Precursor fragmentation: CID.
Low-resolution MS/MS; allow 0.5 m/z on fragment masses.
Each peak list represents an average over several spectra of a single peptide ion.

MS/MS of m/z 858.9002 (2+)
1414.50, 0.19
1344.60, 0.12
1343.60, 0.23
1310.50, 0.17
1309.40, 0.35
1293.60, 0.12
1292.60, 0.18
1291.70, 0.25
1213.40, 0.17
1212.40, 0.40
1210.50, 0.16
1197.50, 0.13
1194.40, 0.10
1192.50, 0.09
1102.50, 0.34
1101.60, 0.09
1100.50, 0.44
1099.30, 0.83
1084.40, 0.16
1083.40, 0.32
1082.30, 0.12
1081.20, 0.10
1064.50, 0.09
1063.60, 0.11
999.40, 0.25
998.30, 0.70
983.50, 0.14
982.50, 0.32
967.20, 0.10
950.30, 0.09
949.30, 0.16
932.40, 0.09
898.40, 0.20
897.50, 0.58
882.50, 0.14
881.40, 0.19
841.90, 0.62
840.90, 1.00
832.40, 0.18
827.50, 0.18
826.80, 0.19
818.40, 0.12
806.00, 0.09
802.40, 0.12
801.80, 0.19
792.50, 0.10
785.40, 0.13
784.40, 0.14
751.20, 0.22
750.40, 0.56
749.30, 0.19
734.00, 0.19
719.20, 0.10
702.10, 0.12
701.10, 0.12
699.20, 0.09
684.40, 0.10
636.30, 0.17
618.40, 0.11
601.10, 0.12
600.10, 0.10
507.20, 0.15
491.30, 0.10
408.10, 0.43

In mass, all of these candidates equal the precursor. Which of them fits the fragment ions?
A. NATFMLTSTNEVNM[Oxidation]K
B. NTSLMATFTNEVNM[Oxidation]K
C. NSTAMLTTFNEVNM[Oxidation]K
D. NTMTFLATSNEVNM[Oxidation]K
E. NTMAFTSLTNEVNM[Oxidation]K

Best fit: C
b and y ions matched in the spectrum: 9 for A, 15 for B, 17 for C, 10 for D and 10 for E.

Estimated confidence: confident, 99%
What each peak is:
m/z 408.10: y(3) +NM[Oxidation]K
m/z 507.20: y(4) +V
m/z 636.30: y(5) +E
m/z 750.40: y(6) +N
m/z 897.50: y(7) +F
m/z 998.30: y(8) +T
m/z 1099.30: y(9) +T
m/z 1212.40: y(10) +L
m/z 1343.60: y(11) +M
m/z 1414.50: y(12) +A
m/z 801.80: y(14)++ +ST
m/z 719.20: b(7)
m/z 967.20: b(9) +TF
m/z 1210.50: b(11) +NE
m/z 1309.40: b(12) +V
m/z 1082.30: y(9)-NH3
m/z 1194.40: y(10)-H2O
m/z 600.10: b(6)-H2O
m/z 601.10: b(6)-NH3
m/z 701.10: b(7)-H2O
m/z 949.30: b(9)-H2O
m/z 1192.50: b(11)-H2O
m/z 898.40: y(7) isotope
m/z 999.40: y(8) isotope
m/z 1100.50: y(9) isotope
m/z 1213.40: y(10) isotope
m/z 1310.50: b(12) isotope
m/z 1344.60: y(11) isotope